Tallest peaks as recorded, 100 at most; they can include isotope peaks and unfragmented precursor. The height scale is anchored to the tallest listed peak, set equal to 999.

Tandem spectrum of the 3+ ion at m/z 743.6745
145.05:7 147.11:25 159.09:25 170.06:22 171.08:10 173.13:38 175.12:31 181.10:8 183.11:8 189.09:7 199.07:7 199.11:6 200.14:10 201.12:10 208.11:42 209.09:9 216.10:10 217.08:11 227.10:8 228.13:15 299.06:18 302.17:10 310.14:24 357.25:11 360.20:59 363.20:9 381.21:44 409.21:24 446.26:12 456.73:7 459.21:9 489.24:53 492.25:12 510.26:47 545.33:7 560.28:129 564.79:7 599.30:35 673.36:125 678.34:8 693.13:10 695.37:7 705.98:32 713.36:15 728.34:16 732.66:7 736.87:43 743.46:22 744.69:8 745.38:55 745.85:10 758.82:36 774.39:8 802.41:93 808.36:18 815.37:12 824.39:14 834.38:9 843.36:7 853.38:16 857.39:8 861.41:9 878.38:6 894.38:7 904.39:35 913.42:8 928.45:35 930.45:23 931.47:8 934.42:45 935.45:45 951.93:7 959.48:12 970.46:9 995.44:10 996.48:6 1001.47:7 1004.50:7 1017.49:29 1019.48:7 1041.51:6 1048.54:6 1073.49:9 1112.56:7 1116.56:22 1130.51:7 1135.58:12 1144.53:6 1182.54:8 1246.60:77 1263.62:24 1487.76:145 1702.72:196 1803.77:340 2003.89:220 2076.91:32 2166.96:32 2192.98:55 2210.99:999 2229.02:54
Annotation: 171.08 [int TS-H2O]; 173.13 [int TV-CO]; 175.12 [y1]; 181.10 [int PT-H2O]; 183.11 [int TV-H2O]; 189.09 [int TS]; 199.11 [int PT]; 201.12 [int TV]; 208.11 [b2-H2O]; 209.09 [b2-NH3]; 216.10 [int SQ]; 302.17 [int TVT]; 310.14 [b3-NH3]; 360.20 [y3]; 409.21 [b4-NH3]; 456.73 [y8-H2O²⁺]; 489.24 [y4]; 510.26 [b5-NH3]; 560.28 [y5]; 673.36 [y6]; 695.37 [b7-H2O]; 758.82 [y13²⁺]; 802.41 [y7]; 808.36 [y14²⁺]; 843.36 [y15-NH3²⁺]; 913.42 [y8-NH3]; 930.45 [y8]; 951.93 [y17²⁺]; 1017.49 [y9]; 1702.72 [y15]; 1803.77 [y16]; 2003.89 [y18]
Ranked matches:
  QPTVTSVC[Carbamidomethyl]SETSQELAEGQR plus a sodium ion in place of a proton (+21.982 Da), site not determined: fairly confident
Protein: PDZ and LIM domain protein 5 (PDLIM5, Q96HC4); Residues: 206-225; Taxon: Homo sapiens

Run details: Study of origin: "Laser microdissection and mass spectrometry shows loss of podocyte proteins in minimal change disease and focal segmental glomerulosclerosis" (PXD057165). Material from Homo sapiens was analysed. Recorded for this sample: material: kidney glomeruli (laser-microdissected, FFPE biopsy); clinical group: membranous nephropathy. The peptides result from digestion with trypsin. Data were collected on Q Exactive.